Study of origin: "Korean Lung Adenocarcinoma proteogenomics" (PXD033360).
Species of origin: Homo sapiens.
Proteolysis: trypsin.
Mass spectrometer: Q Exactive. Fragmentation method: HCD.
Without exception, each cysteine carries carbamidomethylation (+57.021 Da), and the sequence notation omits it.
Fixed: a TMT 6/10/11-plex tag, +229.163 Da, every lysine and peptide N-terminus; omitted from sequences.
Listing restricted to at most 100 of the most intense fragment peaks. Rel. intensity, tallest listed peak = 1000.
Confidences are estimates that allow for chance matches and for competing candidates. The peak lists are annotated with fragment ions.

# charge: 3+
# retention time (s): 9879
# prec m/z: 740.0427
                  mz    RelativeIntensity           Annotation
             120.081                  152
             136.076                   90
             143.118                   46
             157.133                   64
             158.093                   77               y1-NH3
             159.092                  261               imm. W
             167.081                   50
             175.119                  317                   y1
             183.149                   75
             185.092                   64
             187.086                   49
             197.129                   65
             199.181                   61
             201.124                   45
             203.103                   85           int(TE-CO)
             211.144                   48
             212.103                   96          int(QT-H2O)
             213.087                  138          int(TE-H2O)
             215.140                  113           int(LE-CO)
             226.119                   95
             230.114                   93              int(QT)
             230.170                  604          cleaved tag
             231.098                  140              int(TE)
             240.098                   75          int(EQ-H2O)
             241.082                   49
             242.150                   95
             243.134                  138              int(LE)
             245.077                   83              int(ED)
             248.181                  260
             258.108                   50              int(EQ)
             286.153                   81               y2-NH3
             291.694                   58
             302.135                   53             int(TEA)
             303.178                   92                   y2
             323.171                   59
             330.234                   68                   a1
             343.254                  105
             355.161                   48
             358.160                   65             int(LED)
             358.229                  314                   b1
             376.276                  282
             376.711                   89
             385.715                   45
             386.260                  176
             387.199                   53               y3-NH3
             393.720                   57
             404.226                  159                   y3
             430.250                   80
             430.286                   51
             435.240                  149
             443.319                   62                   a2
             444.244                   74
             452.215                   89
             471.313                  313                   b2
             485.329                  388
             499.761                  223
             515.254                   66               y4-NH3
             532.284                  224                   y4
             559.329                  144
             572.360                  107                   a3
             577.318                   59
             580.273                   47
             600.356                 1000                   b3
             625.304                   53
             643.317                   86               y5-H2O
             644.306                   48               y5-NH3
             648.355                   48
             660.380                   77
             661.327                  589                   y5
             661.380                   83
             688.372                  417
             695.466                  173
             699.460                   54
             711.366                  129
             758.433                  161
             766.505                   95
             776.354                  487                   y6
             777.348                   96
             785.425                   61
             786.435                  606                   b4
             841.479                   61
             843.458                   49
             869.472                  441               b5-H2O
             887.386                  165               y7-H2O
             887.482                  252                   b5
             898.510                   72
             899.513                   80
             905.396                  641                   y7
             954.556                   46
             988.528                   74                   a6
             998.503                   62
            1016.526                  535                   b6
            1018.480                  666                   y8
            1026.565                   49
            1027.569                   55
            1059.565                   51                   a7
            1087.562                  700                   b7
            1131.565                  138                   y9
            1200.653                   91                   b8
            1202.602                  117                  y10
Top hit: QLEWTEAILEDEQTQR
Certainty: confident, 99%
Modifications: only the fixed ones
Molecular formula: C93[13C]4H153N24[15N]O34
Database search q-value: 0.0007
Source protein: Ribosome-binding protein 1 (RRBP1, Q9P2E9)
Location: 1293-1308
Cleavage: one end was not made by the enzyme
Stretches of unproven order: none